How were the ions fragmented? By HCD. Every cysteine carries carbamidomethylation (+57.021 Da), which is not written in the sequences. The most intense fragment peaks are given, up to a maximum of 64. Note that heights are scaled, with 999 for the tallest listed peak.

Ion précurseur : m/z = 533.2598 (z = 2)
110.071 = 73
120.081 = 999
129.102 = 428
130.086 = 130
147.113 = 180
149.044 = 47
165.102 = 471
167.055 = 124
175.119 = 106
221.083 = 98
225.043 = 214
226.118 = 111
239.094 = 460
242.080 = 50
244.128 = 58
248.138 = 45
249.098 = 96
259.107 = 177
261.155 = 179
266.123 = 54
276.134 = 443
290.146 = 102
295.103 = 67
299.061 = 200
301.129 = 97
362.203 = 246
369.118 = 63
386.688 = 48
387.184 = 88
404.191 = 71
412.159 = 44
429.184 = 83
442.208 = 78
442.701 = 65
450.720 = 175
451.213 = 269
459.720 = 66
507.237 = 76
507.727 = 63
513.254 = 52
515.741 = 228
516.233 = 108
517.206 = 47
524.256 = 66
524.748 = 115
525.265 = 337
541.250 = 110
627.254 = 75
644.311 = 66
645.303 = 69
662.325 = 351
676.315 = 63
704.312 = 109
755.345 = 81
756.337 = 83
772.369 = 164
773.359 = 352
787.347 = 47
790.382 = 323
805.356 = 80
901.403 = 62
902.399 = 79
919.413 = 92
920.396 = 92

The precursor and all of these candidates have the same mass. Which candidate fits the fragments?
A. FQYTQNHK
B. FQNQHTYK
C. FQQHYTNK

C fits best. b and y ion matches: 5 for A, 6 for B and 13 for C.

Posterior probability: 99%
Fragment annotation: 120.08 immonium F; 276.13 b2; 129.10 y1-H2O; 773.36 y6-NH3; 662.33 y5; 525.27 y4; 790.38 y6; 451.21 y7-NH3++; 362.20 y3; 147.11 y1; 261.16 y2; 259.11 b2-NH3; 450.72 y7-H2O++; 772.37 y6-H2O; 130.09 y1-NH3; 524.75 p-NH3++; 541.25 b4; 704.31 b5; 301.13 int HY; 919.41 b7; 387.18 y6-NH3++; 429.18 int QHY; 805.36 b6; 110.07 immonium H; 404.19 b3; 645.30 y5-NH3; 524.26 p-H2O++; 644.31 y5-H2O; 459.72 y7++; 676.32 a5; 901.40 b7-H2O; 244.13 y2-NH3; 266.12 int QH; 513.25 a4; 386.69 y6-H2O++; 787.35 b6-H2O; 248.14 a2